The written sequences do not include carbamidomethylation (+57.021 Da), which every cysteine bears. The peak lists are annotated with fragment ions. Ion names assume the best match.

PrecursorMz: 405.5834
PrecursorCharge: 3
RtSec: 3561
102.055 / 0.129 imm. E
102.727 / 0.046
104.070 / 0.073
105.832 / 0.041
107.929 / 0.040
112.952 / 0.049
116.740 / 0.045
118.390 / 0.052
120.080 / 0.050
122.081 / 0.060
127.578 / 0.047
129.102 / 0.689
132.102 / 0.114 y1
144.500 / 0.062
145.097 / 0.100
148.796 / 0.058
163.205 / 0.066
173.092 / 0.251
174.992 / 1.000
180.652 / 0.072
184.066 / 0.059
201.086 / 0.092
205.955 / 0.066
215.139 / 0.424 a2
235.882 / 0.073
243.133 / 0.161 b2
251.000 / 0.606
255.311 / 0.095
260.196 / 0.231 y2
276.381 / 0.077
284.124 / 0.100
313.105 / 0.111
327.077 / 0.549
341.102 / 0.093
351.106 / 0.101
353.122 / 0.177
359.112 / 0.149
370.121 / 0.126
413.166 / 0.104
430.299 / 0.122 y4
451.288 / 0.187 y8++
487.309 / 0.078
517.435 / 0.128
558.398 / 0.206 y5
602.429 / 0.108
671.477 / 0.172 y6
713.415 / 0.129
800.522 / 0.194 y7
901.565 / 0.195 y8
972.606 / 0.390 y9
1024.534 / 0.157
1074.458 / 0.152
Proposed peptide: LEATELKGIKL (confidence 0.99)
From protein: Spectrin alpha chain, non-erythrocytic 1 (SPTAN1, Q13813); Taxon: Homo sapiens; Observed mass: 1213.728 Da; Stretches of unproven order: L1-E2, G8-I9

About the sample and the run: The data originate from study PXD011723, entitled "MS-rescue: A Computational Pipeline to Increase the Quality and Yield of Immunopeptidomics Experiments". The biological material was derived from Homo sapiens. The peptides went into the measurement without being digested by a protease. Run on Orbitrap Fusion Lumos.